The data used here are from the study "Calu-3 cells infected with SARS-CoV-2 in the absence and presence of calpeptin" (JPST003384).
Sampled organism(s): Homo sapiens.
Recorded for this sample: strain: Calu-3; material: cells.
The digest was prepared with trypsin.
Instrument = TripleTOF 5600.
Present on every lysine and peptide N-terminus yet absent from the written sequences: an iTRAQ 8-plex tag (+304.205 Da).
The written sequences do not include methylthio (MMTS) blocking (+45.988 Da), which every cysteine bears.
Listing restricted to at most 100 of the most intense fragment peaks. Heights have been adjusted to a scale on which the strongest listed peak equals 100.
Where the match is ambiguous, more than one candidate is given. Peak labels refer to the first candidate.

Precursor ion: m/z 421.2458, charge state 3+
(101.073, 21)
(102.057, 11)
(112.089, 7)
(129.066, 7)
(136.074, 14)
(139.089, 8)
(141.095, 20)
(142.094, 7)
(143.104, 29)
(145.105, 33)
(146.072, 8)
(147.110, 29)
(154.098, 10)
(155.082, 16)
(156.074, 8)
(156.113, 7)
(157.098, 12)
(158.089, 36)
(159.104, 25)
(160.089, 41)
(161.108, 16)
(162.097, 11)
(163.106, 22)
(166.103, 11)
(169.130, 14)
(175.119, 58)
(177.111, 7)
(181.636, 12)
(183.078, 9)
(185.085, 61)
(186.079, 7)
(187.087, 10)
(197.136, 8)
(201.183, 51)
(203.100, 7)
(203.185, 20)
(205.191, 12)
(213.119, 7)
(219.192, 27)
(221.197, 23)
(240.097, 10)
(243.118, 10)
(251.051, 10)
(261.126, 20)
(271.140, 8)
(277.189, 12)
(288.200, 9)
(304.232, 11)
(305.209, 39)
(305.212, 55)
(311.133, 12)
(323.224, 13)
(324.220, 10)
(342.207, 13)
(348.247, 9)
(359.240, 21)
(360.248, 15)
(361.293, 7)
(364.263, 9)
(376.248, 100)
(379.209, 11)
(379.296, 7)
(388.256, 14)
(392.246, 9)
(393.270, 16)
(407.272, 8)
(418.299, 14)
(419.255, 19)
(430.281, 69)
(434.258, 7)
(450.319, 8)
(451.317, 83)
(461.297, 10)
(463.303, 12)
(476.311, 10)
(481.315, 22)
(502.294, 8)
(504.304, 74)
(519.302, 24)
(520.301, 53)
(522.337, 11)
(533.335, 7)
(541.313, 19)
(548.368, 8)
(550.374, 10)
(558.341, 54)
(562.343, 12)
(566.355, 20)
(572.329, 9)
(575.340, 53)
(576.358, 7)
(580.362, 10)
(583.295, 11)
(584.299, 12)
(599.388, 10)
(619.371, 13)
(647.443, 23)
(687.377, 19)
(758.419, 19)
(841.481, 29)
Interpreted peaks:
mz,ion
376.248,b1
504.304,b2
430.281,y4
175.119,y1
305.212,intact tag
558.341,y5
575.340,b3
359.240,y3
541.313,y5-NH3
687.377,y6
758.419,y7
476.311,a2
288.200,y2
271.140,int. QAA
Shortlist: {"AQAEQAALR": 0.99}
Calculated monoisotopic mass: 1260.7093 Da; Precursor mass error: +5.0 ppm; From protein: Plectin (PLEC, Q15149); Position in protein: 2287-2295; Taxon: Homo sapiens; Measured neutral mass: 1260.716 Da